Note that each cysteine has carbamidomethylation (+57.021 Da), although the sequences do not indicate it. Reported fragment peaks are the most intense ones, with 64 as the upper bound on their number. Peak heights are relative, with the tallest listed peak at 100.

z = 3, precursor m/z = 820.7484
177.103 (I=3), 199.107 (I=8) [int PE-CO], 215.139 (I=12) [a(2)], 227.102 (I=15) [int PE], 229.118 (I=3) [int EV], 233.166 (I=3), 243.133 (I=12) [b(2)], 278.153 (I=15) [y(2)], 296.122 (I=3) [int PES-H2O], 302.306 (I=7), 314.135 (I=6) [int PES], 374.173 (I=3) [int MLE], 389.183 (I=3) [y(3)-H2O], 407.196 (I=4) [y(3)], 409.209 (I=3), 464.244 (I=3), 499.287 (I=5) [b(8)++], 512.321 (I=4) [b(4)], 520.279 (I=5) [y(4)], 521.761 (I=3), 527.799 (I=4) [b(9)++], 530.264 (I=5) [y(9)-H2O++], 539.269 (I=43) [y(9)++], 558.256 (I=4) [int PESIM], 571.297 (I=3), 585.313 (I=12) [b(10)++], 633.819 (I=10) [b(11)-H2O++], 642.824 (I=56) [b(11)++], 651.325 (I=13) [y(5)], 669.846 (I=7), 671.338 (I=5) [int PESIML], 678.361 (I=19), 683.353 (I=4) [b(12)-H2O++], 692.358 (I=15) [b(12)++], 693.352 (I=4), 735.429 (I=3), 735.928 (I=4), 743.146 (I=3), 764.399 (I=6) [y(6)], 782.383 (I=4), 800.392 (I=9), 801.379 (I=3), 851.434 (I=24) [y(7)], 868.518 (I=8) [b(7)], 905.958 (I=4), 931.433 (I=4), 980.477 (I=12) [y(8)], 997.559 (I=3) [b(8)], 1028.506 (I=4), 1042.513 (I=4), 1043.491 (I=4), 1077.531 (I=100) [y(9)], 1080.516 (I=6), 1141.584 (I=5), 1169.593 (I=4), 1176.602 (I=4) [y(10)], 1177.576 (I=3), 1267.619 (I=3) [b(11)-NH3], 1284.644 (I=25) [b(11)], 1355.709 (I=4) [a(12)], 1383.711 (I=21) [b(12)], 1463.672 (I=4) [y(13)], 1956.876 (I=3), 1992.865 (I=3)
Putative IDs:
1) LELRKEVEGDDVPESIMLEMK (99%)
Mods: none; Precursor error: -2.2 ppm; Backbone bonds with an ion: 15 of 20; Species: Homo sapiens; Neutral mass: 2459.223 Da; Stretches of unproven order: L1-E2, L3-R4, K5-V7, M20-K21

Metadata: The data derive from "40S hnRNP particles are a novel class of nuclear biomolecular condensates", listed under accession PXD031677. Sample species: Homo sapiens. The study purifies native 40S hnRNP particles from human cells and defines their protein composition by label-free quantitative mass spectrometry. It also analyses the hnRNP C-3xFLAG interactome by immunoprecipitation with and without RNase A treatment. The proteins underwent trypsin digestion.